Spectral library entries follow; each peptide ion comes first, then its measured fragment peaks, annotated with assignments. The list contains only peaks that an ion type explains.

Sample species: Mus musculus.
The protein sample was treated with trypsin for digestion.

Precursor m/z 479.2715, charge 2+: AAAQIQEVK
101.071 52 immonium Q
102.055 31 immonium E
115.087 83 a_2
129.102 100 y_1-H2O
130.086 44 y_1-NH3
143.081 92 b_2
147.113 74 y_1
186.122 9 a_3
214.118 19 b_3
246.181 23 y_2
357.215 11 y_3-H2O
363.710 14 y_6-H2O(2+)
371.193 20 internal IQE
375.227 13 y_3
486.256 17 y_4-NH3
503.283 30 y_4
616.370 64 y_5
726.409 9 y_6-H2O
727.399 26 y_6-NH3
744.419 23 y_6
815.461 57 y_7
Estimated confidence: secure, 99%

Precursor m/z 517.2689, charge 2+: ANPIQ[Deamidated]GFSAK
120.081 100 immonium F
129.102 61 y_1-H2O
130.086 15 y_1-NH3
147.113 23 y_1
158.092 18 a_2
169.061 29 b_2-NH3
186.087 36 b_2
200.138 9 y_2-H2O
201.124 17 y_2-NH3
218.149 10 y_2
266.111 6 b_3-NH3
283.143 24 b_3
287.170 6 y_3-H2O
305.181 14 y_3
325.189 5 internal NPI
340.185 9 internal PIQ[Deamidated]
379.195 6 b_4-NH3
424.728 76 y_8(2+)
509.271 31 y_5
620.302 16 y_6-H2O
638.314 75 y_6
751.397 40 y_7
848.450 68 y_8
Estimated confidence: secure, 99%

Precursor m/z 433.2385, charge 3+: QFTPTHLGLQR
101.071 13 a_1
110.072 100 immonium H
120.081 98 immonium F
158.093 6 y_1-NH3
175.119 46 y_1
248.138 7 a_2
258.122 6 b_2-H2O
259.105 6 b_2-NH3
286.151 5 y_2-NH3
303.178 7 y_2
307.847 13 y_8(3+)
336.166 8 internal PTH
347.669 13 b_6-H2O(2+)
359.171 10 b_3-H2O
360.154 8 b_3-NH3
362.217 35 y_6(2+)
412.740 17 y_7(2+)
416.262 7 y_3
427.234 14 p-H2O(3+)
461.266 28 y_8(2+)
473.282 76 y_4
511.790 13 y_9(2+)
557.271 12 b_5-H2O
586.367 59 y_5
723.426 18 y_6
824.474 10 y_7
Estimated confidence: secure, 99%

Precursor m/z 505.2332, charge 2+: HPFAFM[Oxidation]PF
104.053 1 immonium M
110.072 17 immonium H
120.081 39 immonium F
166.086 3 y_1
219.113 2 internal FA
235.119 24 b_2
245.128 4 y_2-H2O
263.139 100 y_2
295.110 2 internal FM[Oxidation]
300.649 1 b_5(2+)
316.165 7 internal PFA
364.176 21 b_3-H2O
374.170 3 b_6(2+)
382.187 3 b_3
392.165 1 y_3-H2O
410.172 1 y_3
425.228 1 a_4
435.211 4 b_4-H2O
453.224 12 b_4
463.236 5 internal PFAF
473.231 2 p-CH4SO(2+)
513.216 2 internal FAFM[Oxidation]
572.299 5 a_5
582.280 17 b_5-H2O
600.292 37 b_5
683.327 10 b_6-CH4SO
711.353 2 y_6-CH4SO
729.319 13 b_6-H2O
747.326 15 b_6
808.403 4 y_7-CH4SO
Estimated confidence: secure, 99%

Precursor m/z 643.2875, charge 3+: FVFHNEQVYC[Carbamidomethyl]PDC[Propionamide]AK
101.072 9 immonium Q
102.055 4 immonium E
110.071 15 immonium H
120.081 51 immonium F
129.102 21 y_1-H2O
130.086 7 y_1-NH3
133.043 20 immonium C(cam)
136.076 95 immonium Y
147.113 13 y_1
200.139 4 y_2-H2O
201.123 9 y_2-NH3
218.150 7 y_2
219.149 26 a_2
247.144 12 b_2
252.109 3 internal HN
285.134 9 internal FH
302.642 10 y_5(2+)
324.101 8 internal YC[Carbamidomethyl]
373.117 3 internal C[Carbamidomethyl]PD
382.656 5 y_6(2+)
387.134 12 internal PDC[Propionamide]
387.683 4 b_6(2+)
392.197 30 y_3
399.177 4 internal FHN
451.710 11 b_7(2+)
458.168 7 internal PDC[Propionamide]A
503.279 3 a_4
507.224 14 y_4
509.209 5 internal HNEQ
528.220 5 internal FHNE
531.274 6 b_4
547.164 4 internal C[Carbamidomethyl]PDC[Propionamide]
586.265 4 y_5-H2O
604.275 100 y_5
628.286 4 b_5-NH3
645.312 8 b_5
747.272 9 y_6-NH3
764.306 35 y_6
774.356 19 b_6
874.420 5 a_7
885.390 5 b_7-NH3
902.414 44 b_7
927.366 29 y_7
984.458 5 b_8-NH3
1001.482 27 b_8
1026.443 6 y_8
1164.544 6 b_9
Estimated confidence: probable, 90%